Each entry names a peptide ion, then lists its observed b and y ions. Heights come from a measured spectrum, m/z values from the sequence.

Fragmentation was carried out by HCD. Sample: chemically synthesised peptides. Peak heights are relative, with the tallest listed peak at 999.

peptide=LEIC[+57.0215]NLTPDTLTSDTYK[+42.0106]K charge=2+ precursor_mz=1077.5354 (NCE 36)
147.113/30 y1+
243.134/999 b2+
317.218/629 y2+
356.218/170 b3+
480.282/200 y3+
516.249/50 b4+
581.329/480 y4+
630.292/110 b5+
696.356/190 y5+
743.376/50 b6+
783.388/370 y6+
884.436/420 y7+
997.520/110 y8+
1098.568/220 y9+
1213.595/50 y10+
1310.647/789 y11+
1411.695/180 y12+
1524.779/30 y13+

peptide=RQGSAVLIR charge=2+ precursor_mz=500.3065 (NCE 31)
175.119/999 y1+
285.167/30 b2+
288.203/60 y2+
300.167/30 b6++
356.709/70 b7++
401.287/40 y3+
413.251/30 b8++
429.220/20 b4+
599.326/350 b6+
658.425/20 y6+
712.410/569 b7+
715.446/160 y7+
825.494/480 b8+
843.505/390 y8+

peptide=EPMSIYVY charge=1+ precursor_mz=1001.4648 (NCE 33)
182.081/143 y1+
227.103/380 b2+
281.150/333 y2+
358.143/285 b3+
444.213/95 y3+
445.175/999 b4+
558.259/904 b5+
721.323/856 b6+
775.370/48 y6+
820.391/190 b7+

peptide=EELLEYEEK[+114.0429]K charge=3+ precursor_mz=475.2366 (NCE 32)
147.113/290 y1+
259.092/539 b2+
372.177/519 b3+
389.251/649 y2+
405.703/200 y5++
485.261/110 b4+
518.293/689 y3+
526.767/70 y7++
614.303/130 b5+
647.336/799 y4+
810.399/999 y5+
939.442/549 y6+
1052.526/100 y7+

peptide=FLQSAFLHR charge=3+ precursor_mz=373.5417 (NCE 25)
156.593/44 y2++
175.119/400 y1+
213.135/67 y3++
261.160/311 b2+
286.669/333 y4++
312.178/866 y2+
322.187/178 y5++
365.703/311 y6++
389.218/44 b3+
425.262/999 y3+
429.733/244 y7++
476.250/44 b4+
486.275/222 y8++
547.287/22 b5+
572.330/710 y4+
643.367/555 y5+
730.399/955 y6+
858.458/44 y7+

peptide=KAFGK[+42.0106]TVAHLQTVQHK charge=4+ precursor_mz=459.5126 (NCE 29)
147.113/230 y1+
192.116/10 b5+++
200.139/120 b2+
284.172/270 y2+
287.671/90 b5++
306.677/60 y5++
338.195/90 b6++
347.208/140 b3+
387.556/20 y10+++
404.229/260 b4+
412.230/170 y3+
427.248/60 y7++
442.251/50 b12+++
491.777/80 b9++
495.778/539 y8++
511.299/120 y4+
531.296/929 y9++
545.970/20 y14+++
548.319/60 b10++
569.649/30 y15+++
574.335/300 b5+
580.830/549 y10++
612.346/460 y5+
631.354/999 y11++
662.872/70 b12++
675.382/170 b6+
716.407/50 y12++
740.405/230 y6+
744.918/150 y13++
776.436/20 b14++
818.452/20 y14++
845.488/20 b8+
853.489/370 y7+
990.548/70 y8+
1061.585/60 y9+

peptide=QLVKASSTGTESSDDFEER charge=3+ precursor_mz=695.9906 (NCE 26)
175.119/60 y1+
242.150/60 b2+
304.162/80 y2+
341.218/20 b3+
433.204/80 y3+
449.183/40 y7++
487.269/20 b10++
492.699/70 y8++
551.791/110 b11++
557.220/20 y9++
580.273/130 y4+
595.307/50 b12++
607.744/20 y10++
695.299/430 y5+
696.336/999 b14++
753.850/20 b15++
810.326/310 y6+
815.462/20 b8+
872.484/50 b9+
873.377/20 y16++
897.358/440 y7+
922.911/140 y17++
973.531/50 b10+
979.453/20 y18++
984.391/659 y8+
1102.574/20 b11+
1113.433/150 y9+
1214.481/20 y10+